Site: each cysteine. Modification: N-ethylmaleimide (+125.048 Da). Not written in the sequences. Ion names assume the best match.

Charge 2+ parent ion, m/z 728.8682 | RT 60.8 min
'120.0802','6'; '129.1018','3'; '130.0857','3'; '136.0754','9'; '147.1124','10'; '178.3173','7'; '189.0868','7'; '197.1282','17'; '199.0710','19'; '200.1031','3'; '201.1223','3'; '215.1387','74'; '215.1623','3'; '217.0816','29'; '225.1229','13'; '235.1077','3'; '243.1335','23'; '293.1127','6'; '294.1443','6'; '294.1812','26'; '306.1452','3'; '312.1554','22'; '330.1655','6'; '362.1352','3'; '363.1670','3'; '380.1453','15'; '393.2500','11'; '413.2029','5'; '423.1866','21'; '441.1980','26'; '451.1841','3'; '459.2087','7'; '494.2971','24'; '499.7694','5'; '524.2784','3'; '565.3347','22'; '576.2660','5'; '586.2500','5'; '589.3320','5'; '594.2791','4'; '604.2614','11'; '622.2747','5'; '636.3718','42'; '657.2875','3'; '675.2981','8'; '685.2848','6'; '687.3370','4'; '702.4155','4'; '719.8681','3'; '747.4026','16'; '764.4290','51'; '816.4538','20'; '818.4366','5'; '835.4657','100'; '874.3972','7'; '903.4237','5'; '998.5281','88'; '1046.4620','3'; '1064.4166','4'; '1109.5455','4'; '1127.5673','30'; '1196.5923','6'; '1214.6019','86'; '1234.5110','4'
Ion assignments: {"immonium F": 120.0802, "y1-H2O+": 129.1018, "y1-NH3+": 130.0857, "immonium Y": 136.0754, "y1+": 147.1124, "internal SE-CO": 189.0868, "internal SE-H2O": 199.0710, "internal AQ": 200.1031, "internal LS": 201.1223, "a2+": 215.1387, "internal SE": 217.0816, "b2-H2O+": 225.1229, "internal YA": 235.1077, "b2+": 243.1335, "internal EY": 293.1127, "y2+": 294.1812, "b3-H2O+": 312.1554, "b3+": 330.1655, "internal SEY-H2O": 362.1352, "internal YAQ": 363.1670, "internal SEY": 380.1453, "y3+": 393.2500, "b4-H2O+": 441.1980, "internal SEYA": 451.1841, "b4+": 459.2087, "y4+": 494.2971, "y9++": 499.7694, "y5+": 565.3347, "a5+": 594.2791, "b5-H2O+": 604.2614, "b5+": 622.2747, "y6+": 636.3718, "b6-H2O+": 675.2981, "precursor-H2O++": 719.8681, "y7-NH3+": 747.4026, "y7+": 764.4290, "y8-NH3+": 818.4366, "y8+": 835.4657, "b8-H2O+": 874.3972, "y9+": 998.5281, "y10+": 1127.5673, "y11-H2O+": 1196.5923, "y11+": 1214.6019}
Sequences that fit:
1) ELSEYAQAATVFK (0.99)
Explained intensity: 86%; Bonds covered: 11 of 12; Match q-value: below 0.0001; Precursor neutral mass: 1455.722 Da; Stretches of unproven order: E1-L2

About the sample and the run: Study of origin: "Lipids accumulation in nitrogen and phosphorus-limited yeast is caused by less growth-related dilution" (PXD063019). Species in the dataset: Yarrowia lipolytica and Rhodotorula toruloides. Conditions of this sample: strain: IFO0880; material: cells; method: label-free data-dependent acquisition, Orbitrap Fusion Lumos. Peptides were produced with trypsin as the protease. Precursor fragmentation: HCD.